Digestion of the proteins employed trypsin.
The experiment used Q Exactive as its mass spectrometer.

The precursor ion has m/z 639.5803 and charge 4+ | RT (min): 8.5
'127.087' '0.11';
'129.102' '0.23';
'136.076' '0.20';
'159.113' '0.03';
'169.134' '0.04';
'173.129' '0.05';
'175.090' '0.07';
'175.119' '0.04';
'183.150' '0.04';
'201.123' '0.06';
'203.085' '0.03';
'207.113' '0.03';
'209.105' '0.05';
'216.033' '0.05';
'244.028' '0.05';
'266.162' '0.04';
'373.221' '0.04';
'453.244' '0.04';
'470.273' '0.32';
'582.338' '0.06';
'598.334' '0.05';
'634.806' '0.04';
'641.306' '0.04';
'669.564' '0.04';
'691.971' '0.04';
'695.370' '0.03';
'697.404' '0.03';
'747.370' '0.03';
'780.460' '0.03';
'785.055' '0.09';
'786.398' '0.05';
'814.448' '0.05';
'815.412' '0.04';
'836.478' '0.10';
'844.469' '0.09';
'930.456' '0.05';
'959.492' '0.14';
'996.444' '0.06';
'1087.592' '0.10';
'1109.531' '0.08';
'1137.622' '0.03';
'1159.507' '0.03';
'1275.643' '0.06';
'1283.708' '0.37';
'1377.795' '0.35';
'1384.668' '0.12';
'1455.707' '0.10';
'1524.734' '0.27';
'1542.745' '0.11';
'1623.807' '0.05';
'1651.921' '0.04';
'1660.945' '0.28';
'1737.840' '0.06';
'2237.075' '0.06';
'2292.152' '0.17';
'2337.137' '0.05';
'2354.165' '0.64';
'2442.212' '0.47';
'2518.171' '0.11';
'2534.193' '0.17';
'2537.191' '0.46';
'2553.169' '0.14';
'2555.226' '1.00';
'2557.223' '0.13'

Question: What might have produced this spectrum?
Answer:
1. ISSFSQKCDLYPVKDFVQPPTR: 0.99

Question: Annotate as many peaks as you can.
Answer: 2442.212 y21; 1283.708 y11; 470.273 y4; 136.076 immonium Y; 959.492 y8; 1087.592 y9; 844.469 y7; 1109.531 b10; 201.123 b2; 996.444 b9; 173.129 a2; 598.334 y5; 453.244 y4-NH3; 175.119 y1; 373.221 y3; 697.404 y6